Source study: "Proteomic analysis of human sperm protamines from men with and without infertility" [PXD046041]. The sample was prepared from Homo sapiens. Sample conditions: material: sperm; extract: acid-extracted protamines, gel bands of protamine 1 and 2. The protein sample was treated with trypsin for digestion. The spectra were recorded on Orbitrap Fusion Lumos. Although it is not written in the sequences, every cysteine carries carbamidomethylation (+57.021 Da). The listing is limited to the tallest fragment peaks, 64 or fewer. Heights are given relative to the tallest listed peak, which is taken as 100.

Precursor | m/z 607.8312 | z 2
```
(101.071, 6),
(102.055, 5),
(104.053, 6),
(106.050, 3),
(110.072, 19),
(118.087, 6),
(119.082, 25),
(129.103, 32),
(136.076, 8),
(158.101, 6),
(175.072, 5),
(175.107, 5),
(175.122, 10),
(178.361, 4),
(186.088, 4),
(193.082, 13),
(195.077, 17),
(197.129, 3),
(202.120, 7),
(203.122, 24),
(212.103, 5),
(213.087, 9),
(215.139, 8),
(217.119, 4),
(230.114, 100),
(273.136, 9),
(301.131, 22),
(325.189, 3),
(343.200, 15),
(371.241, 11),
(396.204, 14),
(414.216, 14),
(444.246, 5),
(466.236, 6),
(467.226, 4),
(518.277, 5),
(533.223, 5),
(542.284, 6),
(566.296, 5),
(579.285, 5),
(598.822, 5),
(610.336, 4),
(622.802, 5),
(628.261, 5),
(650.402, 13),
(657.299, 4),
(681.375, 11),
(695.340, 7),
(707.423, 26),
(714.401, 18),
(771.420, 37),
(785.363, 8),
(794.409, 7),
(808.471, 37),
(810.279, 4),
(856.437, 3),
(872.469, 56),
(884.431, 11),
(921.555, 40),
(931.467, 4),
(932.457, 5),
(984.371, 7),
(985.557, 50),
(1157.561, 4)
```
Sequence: TQLTGPVM[+15.9949]PVR
Confidence: very strong
Mods: oxidation on M8
Formula: C52H91N15O16S
Bonds covered: 7 of 10
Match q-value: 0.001
Order not fixed by the main ion series: T1-Q2, P6-V7, P9-V10
Ion assignments:
```
(101.071, 6) = immonium Q,
(102.055, 5) = ?,
(104.053, 6) = immonium M,
(106.050, 3) = ?,
(110.072, 19) = ?,
(118.087, 6) = ?,
(119.082, 25) = ?,
(129.103, 32) = ?,
(136.076, 8) = ?,
(158.101, 6) = ?,
(175.072, 5) = ?,
(175.107, 5) = ?,
(175.122, 10) = y1,
(178.361, 4) = ?,
(186.088, 4) = ?,
(193.082, 13) = ?,
(195.077, 17) = ?,
(197.129, 3) = internal PV,
(202.120, 7) = a2,
(203.122, 24) = ?,
(212.103, 5) = b2-H2O,
(213.087, 9) = b2-NH3,
(215.139, 8) = internal LT,
(217.119, 4) = ?,
(230.114, 100) = b2,
(273.136, 9) = ?,
(301.131, 22) = ?,
(325.189, 3) = b3-H2O,
(343.200, 15) = b3,
(371.241, 11) = y3,
(396.204, 14) = ?,
(414.216, 14) = ?,
(444.246, 5) = b4,
(466.236, 6) = ?,
(467.226, 4) = ?,
(518.277, 5) = y4,
(533.223, 5) = ?,
(542.284, 6) = ?,
(566.296, 5) = ?,
(579.285, 5) = ?,
(598.822, 5) = ?,
(610.336, 4) = ?,
(622.802, 5) = ?,
(628.261, 5) = ?,
(650.402, 13) = y6-CH4SO,
(657.299, 4) = ?,
(681.375, 11) = ?,
(695.340, 7) = ?,
(707.423, 26) = y7-CH4SO,
(714.401, 18) = y6,
(771.420, 37) = y7,
(785.363, 8) = ?,
(794.409, 7) = ?,
(808.471, 37) = y8-CH4SO,
(810.279, 4) = ?,
(856.437, 3) = ?,
(872.469, 56) = y8,
(884.431, 11) = ?,
(921.555, 40) = y9-CH4SO,
(931.467, 4) = ?,
(932.457, 5) = ?,
(984.371, 7) = ?,
(985.557, 50) = y9,
(1157.561, 4) = ?
```